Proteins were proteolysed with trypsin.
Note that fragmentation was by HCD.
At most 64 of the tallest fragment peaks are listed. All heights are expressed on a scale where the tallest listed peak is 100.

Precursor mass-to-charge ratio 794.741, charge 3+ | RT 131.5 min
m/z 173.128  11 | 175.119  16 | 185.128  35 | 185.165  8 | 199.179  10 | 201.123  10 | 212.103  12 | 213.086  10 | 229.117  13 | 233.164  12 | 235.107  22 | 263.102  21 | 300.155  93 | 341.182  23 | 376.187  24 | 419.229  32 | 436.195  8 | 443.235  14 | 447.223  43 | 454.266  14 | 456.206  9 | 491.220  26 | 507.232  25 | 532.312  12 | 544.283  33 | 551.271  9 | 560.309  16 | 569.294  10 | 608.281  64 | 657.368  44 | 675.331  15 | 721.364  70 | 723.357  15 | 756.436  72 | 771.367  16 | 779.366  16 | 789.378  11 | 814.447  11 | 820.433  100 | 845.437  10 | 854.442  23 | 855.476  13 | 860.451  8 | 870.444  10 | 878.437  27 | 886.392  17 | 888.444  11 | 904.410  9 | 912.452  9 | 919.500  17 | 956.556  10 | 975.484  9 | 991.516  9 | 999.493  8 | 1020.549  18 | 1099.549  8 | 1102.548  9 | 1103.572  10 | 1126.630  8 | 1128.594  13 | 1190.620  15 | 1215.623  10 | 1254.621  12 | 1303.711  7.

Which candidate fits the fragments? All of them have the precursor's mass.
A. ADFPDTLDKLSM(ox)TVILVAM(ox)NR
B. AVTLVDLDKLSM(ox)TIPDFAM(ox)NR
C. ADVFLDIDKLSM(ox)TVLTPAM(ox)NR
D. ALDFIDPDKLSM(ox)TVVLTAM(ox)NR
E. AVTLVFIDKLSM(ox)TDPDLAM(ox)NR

It's D: ALDFIDPDKLSM(ox)TVVLTAM(ox)NR. Count the b and y ions that match: 3 for A, 4 for B, 3 for C, 18 for D and 4 for E.

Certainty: 0.99
What each peak is:
- 173.128: LS-CO internal
- 175.119: y1
- 185.128: b2
- 201.123: LS internal
- 213.086: DP internal
- 229.117: LD internal
- 235.107: DF-CO internal
- 263.102: DF internal
- 300.155: b3
- 341.182: PDK internal
- 376.187: LDF internal
- 419.229: a4
- 436.195: y3
- 443.235: y4-CH4SO
- 447.223: b4
- 454.266: PDKL internal
- 456.206: DPDK internal
- 507.232: y4
- 532.312: a5
- 544.283: y5-CH4SO
- 560.309: b5
- 608.281: y5
- 657.368: y6-CH4SO
- 675.331: b6
- 721.364: y6
- 723.357: b13-H2O^2
- 756.436: y7-CH4SO
- 820.433: y7
- 845.437: y15-H2O^2
- 854.442: y15^2
- 919.500: y8
- 956.556: y9-CH4SO
- 1020.549: y9
- 1099.549: y19^2
- 1128.594: b10
- 1190.620: y11-CH4SO
- 1215.623: b11
- 1254.621: y11